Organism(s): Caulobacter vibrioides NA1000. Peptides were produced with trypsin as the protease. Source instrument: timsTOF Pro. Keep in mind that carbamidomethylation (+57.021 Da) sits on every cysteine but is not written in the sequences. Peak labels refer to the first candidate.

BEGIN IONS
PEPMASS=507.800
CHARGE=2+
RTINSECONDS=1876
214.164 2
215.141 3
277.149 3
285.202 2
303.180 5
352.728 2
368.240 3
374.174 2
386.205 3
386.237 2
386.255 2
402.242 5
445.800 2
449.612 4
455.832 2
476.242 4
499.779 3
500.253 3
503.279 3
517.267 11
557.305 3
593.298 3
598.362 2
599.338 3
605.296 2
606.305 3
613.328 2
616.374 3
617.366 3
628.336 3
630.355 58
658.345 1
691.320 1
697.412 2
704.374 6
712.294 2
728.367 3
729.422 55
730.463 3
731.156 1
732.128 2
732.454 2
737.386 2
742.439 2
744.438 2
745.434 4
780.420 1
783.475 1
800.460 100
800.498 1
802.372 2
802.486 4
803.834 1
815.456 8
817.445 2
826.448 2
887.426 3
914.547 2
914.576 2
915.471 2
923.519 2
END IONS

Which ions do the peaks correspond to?
y3 at 402.24, y4 at 517.27, y5 at 630.36, y6 at 729.42, y7 at 800.46, b2 at 215.14, y4-NH3 at 500.25, y5-NH3 at 613.33

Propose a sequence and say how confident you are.
- TLAVLDQVR: 0.99

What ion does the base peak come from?
m/z 800.460 is due to y7, that is, the last 7 residues (AVLDQVR), charge 1+.

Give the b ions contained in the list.
b2.

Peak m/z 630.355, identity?
Identity of m/z 630.355: y5 - the last 5 residues (LDQVR), charge 1+.